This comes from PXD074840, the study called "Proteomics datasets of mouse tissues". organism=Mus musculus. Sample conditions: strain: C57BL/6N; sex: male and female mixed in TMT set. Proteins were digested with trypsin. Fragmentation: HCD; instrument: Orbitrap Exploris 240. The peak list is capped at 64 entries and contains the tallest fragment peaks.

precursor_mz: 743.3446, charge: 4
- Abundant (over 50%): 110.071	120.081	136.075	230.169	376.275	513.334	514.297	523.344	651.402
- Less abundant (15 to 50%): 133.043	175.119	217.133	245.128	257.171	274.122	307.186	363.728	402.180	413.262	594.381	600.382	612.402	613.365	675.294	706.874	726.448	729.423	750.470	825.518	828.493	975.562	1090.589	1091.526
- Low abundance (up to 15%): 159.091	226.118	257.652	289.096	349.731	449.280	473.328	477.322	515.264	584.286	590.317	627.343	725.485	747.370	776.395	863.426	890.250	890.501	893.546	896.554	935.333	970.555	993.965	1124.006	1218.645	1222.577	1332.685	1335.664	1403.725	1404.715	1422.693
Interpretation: LC[+57.0215]QLC[+57.0215]PGC[+57.0215]GC[+57.0215]SSTQPFFGYVGAFK[+229.1629]
Estimated confidence: fairly confident
Competing matches: none in contention
Modifications: carbamidomethylation on C2, carbamidomethylation on C5, carbamidomethylation on C8, carbamidomethylation on C10 and a TMT 6/10/11-plex tag on K24; Chemical formula: C128[13C]4H197N32[15N]O37S4; Monoisotopic mass: 2969.3536 Da; Mass error: -1.4 ppm; Matched intensity: 37%; Cleavages seen: 10 of 23; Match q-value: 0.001; Neutral mass: 2969.349 Da; Residues the ladder does not order: L1-C2, P6-F17, G18-Y19
Identified fragments:
  376.275 y1
  523.344 y2
  594.381 y3
  651.402 y4
  750.470 y5
  970.555 y7
  274.122 b2
  402.180 b3
  515.264 b4
  675.294 b5
  120.081 F immonium
  133.043 C(cam) immonium
  136.075 Y immonium
  230.169 cleaved tag